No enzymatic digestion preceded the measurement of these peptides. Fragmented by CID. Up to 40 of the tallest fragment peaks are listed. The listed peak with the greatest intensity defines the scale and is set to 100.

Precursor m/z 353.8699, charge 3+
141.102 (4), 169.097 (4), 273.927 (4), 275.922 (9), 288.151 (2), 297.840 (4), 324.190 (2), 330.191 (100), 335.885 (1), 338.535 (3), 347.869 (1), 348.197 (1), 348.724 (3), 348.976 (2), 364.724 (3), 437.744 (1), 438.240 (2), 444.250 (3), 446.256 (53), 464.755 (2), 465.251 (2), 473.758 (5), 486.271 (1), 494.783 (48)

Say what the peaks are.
{"y_6^2+": 364.72, "y_7^2+": 446.26, "y_7^3+": 297.84, "y_8^2+": 494.78, "y_8^3+": 330.19, "b_2": 169.10, "b_5^2+": 288.15, "b_8^2+": 464.76, "y_7-NH3^2+": 437.74, "y_8-NH3^2+": 486.27, "a_2": 141.10, "p-H2O^3+": 347.87, "p-NH3^3+": 348.20}

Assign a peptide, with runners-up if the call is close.
APYSRPKQL (prob. 0.99)